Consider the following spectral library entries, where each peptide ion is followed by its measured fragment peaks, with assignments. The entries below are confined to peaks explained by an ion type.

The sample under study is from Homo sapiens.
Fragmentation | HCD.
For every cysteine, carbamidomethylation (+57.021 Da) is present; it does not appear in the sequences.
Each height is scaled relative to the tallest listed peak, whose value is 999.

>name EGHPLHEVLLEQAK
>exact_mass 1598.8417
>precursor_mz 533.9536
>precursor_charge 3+
# m/z  I  assignment
129.102  500  y1-H2O
130.087  199  y1-NH3
147.113  356  y1
201.124  165  y2-NH3
215.139  236  LE-CO internal
218.149  171  y2
243.134  242  LE internal
306.120  412  b3-H2O
324.130  497  b3
327.163  175  b6-H2O^2
328.198  81  y3-H2O
329.182  89  y3-NH3
336.167  240  b6^2
346.209  178  y3
348.202  95  HPL internal
391.682  595  b7-H2O^2
400.688  626  b7^2
441.214  286  b8-H2O^2
450.223  197  b8^2
457.239  81  y4-H2O
475.253  404  y4
477.249  95  PLHE internal
516.253  164  b5-H2O
527.952  178  prec-H2O^3
528.286  207  prec-NH3^3
576.315  84  PLHEV internal
588.337  755  y5
638.868  515  y11^2
653.316  95  b6-H2O
671.325  184  b6
701.419  999  y6
782.359  209  b7-H2O
800.490  486  y7
929.541  361  y8
$$$$
Confidence in the match: 99%